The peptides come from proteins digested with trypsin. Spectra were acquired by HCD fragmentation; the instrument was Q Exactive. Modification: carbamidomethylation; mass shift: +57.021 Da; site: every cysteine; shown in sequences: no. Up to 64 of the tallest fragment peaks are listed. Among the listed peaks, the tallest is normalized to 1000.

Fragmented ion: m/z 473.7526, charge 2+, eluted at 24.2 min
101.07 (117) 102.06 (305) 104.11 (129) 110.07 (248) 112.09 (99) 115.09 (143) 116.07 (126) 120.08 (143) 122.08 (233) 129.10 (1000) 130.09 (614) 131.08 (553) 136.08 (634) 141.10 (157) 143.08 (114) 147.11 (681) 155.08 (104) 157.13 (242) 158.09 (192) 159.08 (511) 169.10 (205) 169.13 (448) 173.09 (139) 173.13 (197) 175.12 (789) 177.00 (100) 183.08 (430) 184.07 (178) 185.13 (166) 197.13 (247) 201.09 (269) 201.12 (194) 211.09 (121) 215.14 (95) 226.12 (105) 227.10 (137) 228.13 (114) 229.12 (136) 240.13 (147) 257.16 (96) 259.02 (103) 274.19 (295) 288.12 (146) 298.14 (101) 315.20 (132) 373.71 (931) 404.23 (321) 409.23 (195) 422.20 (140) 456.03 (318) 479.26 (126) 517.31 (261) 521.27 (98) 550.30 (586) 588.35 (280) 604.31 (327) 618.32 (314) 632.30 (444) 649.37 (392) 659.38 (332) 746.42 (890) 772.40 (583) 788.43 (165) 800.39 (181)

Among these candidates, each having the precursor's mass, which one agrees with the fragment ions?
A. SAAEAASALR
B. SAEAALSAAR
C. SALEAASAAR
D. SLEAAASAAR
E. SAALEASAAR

B, that is, SAEAALSAAR.

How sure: 99%
Annotated peaks: {"y1": 175.12, "a2": 131.08, "b2": 159.08, "y7": 659.38, "y4": 404.23, "E immonium": 102.06, "y6": 588.35, "y5": 517.31, "y1-NH3": 158.09, "y8": 788.43, "b3": 288.12, "R-NH3 immonium": 112.09}